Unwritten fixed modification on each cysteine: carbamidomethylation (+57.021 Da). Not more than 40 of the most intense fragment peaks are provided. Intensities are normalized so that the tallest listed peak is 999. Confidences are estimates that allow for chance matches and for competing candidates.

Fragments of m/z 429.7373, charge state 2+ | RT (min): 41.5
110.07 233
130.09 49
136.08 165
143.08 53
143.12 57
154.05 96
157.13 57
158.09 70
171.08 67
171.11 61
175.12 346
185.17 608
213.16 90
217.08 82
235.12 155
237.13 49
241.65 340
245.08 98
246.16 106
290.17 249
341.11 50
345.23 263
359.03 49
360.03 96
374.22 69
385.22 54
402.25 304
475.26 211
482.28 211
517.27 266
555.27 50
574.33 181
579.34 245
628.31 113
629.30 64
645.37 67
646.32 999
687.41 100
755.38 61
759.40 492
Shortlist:
#1 VLEDNLR [very high]
PTMs: none
Explained intensity: 50%
Bond coverage: 5 of 6
Measured neutral mass: 857.460 Da
Annotation:
110.07 233 ?
130.09 49 ?
136.08 165 ?
143.08 53 ?
143.12 57 ?
154.05 96 ?
157.13 57 ?
158.09 70 y1-NH3
171.08 67 ?
171.11 61 ?
175.12 346 y1
185.17 608 a2
213.16 90 b2
217.08 82 int ED-CO
235.12 155 ?
237.13 49 ?
241.65 340 ?
245.08 98 int ED
246.16 106 ?
290.17 249 ?
341.11 50 ?
345.23 263 ?
359.03 49 ?
360.03 96 ?
374.22 69 ?
385.22 54 y3-NH3
402.25 304 y3
475.26 211 ?
482.28 211 ?
517.27 266 y4
555.27 50 ?
574.33 181 ?
579.34 245 ?
628.31 113 y5-H2O
629.30 64 ?
645.37 67 ?
646.32 999 y5
687.41 100 ?
755.38 61 ?
759.40 492 y6
Further peaks fit a co-eluting peptide: VAIVTGAAR (2+), giving 171.11: b2; 246.16: y2; 374.22: y4; 475.26: y5; 574.33: y6; 687.41: y7

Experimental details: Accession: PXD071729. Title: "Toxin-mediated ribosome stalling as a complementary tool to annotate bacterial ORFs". The sample derives from Mycobacterium tuberculosis H37Rv. enzyme=trypsin. Instrument: Orbitrap Eclipse.